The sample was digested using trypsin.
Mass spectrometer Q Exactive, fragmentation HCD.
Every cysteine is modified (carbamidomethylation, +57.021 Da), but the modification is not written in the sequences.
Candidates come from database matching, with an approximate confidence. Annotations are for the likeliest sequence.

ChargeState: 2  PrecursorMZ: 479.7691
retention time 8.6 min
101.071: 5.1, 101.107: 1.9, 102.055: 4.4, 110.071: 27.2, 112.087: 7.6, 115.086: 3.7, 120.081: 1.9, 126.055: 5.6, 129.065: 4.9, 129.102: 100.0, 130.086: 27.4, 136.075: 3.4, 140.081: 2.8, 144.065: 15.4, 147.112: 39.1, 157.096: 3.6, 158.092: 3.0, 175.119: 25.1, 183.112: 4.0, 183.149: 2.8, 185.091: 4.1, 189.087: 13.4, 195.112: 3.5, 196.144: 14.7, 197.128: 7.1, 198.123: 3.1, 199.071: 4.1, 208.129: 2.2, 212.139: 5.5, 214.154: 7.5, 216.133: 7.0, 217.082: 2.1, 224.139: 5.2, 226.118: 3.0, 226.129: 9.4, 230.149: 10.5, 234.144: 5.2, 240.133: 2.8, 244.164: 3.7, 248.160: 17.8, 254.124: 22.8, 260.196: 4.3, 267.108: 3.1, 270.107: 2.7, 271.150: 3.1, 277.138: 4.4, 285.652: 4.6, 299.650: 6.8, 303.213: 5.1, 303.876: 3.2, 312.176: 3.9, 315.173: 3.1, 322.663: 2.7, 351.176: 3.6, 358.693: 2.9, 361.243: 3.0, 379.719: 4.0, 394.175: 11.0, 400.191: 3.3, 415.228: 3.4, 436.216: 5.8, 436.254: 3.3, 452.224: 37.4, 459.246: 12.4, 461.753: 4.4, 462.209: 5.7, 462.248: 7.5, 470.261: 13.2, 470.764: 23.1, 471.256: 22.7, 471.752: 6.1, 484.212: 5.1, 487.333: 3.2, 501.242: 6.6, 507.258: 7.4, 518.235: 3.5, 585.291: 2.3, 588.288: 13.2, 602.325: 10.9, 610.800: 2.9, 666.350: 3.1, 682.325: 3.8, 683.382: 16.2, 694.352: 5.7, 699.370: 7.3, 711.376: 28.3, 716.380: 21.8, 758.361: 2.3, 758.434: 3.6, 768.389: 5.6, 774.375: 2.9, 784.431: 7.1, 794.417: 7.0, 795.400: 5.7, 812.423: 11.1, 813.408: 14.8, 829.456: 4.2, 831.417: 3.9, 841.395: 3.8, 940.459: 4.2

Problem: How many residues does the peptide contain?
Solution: It contains 8 residues.

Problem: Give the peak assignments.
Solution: 147.112 = y1 | 248.160 = y2 | 361.243 = y3 | 400.191 = b3 | 501.242 = b4 | 299.650 = b5^2 | 711.376 = b6 | 812.423 = b7 | 129.102 = y1-18 | 130.086 = y1-17 | 230.149 = y2-18 | 484.212 = b4-17 | 694.352 = b6-17 | 794.417 = b7-18 | 795.400 = b7-17 | 101.071 = a1 | 683.382 = a6 | 784.431 = a7 | 470.764 = parent-18^2 | 471.256 = parent-17^2 | 101.107 = imm K | 112.087 = imm R-17

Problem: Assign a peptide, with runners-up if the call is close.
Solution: QDRTPLTK
Confidence in the match: fairly confident, 95%

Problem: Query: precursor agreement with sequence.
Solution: We calculate m/z 479.7694, so the error is -0.7 ppm.

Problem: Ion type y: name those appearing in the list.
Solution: y1, y2 and y3.

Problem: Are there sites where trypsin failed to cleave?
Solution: Count: 1. Location: after R3.

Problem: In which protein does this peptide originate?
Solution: AP-3 complex subunit beta-1 (AP3B1, O00203), residues 807 to 814.